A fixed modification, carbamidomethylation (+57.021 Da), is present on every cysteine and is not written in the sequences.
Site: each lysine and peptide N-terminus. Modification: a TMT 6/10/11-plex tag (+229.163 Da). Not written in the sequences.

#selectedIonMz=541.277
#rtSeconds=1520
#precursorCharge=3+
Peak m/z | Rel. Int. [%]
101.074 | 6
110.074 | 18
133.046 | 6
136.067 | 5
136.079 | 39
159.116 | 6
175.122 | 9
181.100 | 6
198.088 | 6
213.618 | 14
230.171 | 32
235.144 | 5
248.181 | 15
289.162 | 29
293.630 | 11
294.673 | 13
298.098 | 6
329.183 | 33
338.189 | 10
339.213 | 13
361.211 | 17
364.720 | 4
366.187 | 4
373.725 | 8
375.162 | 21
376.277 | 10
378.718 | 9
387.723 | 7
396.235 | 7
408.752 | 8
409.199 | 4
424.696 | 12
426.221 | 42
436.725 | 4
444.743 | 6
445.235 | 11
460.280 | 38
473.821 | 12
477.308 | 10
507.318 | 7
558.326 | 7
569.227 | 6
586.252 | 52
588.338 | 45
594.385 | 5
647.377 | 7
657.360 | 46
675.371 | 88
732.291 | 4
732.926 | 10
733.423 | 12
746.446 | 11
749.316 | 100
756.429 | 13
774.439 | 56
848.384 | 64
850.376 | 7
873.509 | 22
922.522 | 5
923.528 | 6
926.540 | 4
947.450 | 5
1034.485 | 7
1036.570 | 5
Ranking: {"MVQSVVYCHGGR": "near certain, 99%"}
Chemical formula: C66[13C]4H113N20[15N]O19S2 | Cleavages seen: 9 of 11 | Protein's organism: Mus musculus | Observed mass: 1620.809 Da | Residues whose order the peaks leave open: G10-R12
Peak assignments: 749.316 = y6+, 675.371 = b4+, 848.384 = y7+, 774.439 = b5+, 586.252 = y5+, 657.360 = b4-H2O+, 588.338 = b3+, 426.221 = y4+, 460.280 = b2+, 230.171 = whole tag, 289.162 = y3+, 873.509 = b6+, 375.162 = y6++, 361.211 = b1+, 756.429 = b5-H2O+, 424.696 = y7++, 746.446 = a5+, 293.630 = y5++, 647.377 = a4+, 1034.485 = y9+, 298.098 = int CH, 569.227 = y5-NH3+, 947.450 = y8+, 1036.570 = b7+, 409.199 = y4-NH3+, 732.291 = y6-NH3+

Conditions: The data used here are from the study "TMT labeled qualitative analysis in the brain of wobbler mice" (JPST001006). Sample from Mus musculus. Recorded for this sample: material: brain; tmt mix: wobbler and wild type; fraction: 12. The protein sample was treated with trypsin for digestion. The measurements were made on Q Exactive.